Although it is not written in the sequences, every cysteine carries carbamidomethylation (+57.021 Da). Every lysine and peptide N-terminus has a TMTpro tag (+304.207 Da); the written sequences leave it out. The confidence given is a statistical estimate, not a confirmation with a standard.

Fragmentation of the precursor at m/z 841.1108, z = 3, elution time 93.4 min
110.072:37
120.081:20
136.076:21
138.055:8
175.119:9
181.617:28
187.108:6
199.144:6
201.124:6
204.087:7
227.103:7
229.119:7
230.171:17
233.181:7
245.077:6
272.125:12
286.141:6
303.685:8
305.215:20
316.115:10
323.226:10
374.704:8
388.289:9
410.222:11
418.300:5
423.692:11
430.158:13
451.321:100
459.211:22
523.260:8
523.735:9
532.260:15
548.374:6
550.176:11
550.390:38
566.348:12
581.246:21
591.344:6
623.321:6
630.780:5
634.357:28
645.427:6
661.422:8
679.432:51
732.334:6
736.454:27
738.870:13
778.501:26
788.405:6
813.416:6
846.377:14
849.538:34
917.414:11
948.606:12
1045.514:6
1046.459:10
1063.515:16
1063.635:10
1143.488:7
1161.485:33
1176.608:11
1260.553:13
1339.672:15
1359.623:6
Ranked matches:
#1 M[Oxidation]S[Phospho]INAEDVVVGDLVEVK [98%]
Formula: C94[13C]14H184N21[15N]4O38PS | Calculated mass: 2520.3044 Da | Mass error: +2.5 ppm | Bond coverage: 12 of 16 | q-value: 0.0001 | From protein: Sodium/potassium-transporting ATPase subunit alpha-1 (Atp1a1, Q8VDN2) | Stretches of unproven order: M1-I3, G11-L13
Fragment annotation: 272.13 (VGD internal) | 286.14 (GDL internal) | 305.22 (cleaved tag) | 316.12 (AED internal) | 430.16 (NAED internal) | 451.32 (y1) | 550.39 (y2) | 634.36 (b3-H3PO4) | 661.42 (y3-H2O) | 679.43 (y3) | 732.33 (b3) | 778.50 (y4) | 846.38 (b4) | 917.41 (b5) | 1046.46 (b6) | 1063.52 (b7-H3PO4) | 1063.64 (y7) | 1161.49 (b7) | 1260.55 (b8) | 1359.62 (b9)

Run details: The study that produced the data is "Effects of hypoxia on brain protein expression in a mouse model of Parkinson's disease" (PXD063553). Organism: Mus musculus. The study tests whether chronic continuous hypoxia (11% oxygen) prevents neurodegeneration in a mouse Parkinson's disease model made by intrastriatal injection of alpha-synuclein preformed fibrils, with alpha-synuclein monomer as the control. Substantia nigra proteomes and phosphoproteomes from four groups (monomer or fibril injection, each under normoxia or hypoxia) were quantified by TMTpro multiplexing. The proteins were cleaved with trypsin. The experiment used HCD for fragmentation.